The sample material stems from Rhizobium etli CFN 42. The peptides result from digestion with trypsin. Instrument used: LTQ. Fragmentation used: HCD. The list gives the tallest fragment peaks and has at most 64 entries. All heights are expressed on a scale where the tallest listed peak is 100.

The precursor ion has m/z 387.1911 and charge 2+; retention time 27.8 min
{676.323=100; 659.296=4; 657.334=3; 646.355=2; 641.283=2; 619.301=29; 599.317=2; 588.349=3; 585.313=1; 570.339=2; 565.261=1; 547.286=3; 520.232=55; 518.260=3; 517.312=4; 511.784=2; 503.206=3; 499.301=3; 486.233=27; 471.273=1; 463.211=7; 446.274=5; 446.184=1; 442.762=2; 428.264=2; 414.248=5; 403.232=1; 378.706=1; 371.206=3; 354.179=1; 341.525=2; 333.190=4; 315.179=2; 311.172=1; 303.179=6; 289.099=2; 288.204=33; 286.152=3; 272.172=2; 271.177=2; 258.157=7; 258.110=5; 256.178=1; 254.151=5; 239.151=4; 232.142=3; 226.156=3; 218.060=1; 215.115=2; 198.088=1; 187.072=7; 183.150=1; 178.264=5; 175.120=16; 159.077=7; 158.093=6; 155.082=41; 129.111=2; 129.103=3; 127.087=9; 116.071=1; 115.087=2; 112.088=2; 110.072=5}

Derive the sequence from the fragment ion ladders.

The precursor ion (m/z 387.1911, charge 2+) has a neutral mass of 772.368 Da.

Stepping through the y ions from the C-terminus, beginning from water plus a proton (19.018):
y1 175.120: +156.102 = R
y2 232.142: +57.022 = G
y3 303.179: +71.037 = A
y4 463.211: +160.032 = C(+57.02)
y5 520.232: +57.021 = G
y6 619.301: +99.069 = V
y7 676.323: +57.022 = G
From the last y ion to the whole peptide (MH+): 97.05 = P

b ions read from the N-terminal end; the starting point is a proton (1.007):
b2 155.082: +154.075 = perhaps G + P (order unknown)
b3 254.151: +99.069 = V
b4 311.172: +57.021 = G

The spectrum is assigned to PGVGC[+57.0215]AGR, calculated mass 772.365 Da.

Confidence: very strong
Interpreted peaks: 112.088 R-NH3 immonium | 127.087 a2 | 155.082 b2 | 158.093 y1-NH3 | 175.120 y1 | 215.115 y2-NH3 | 218.060 int(GC[+57.0215]) | 226.156 a3 | 232.142 y2 | 254.151 b3 | 286.152 y3-NH3 | 289.099 int(GC[+57.0215]A) | 303.179 y3 | 311.172 b4 | 446.184 y4-NH3 | 463.211 y4 | 503.206 y5-NH3 | 520.232 y5 | 619.301 y6 | 659.296 y7-NH3 | 676.323 y7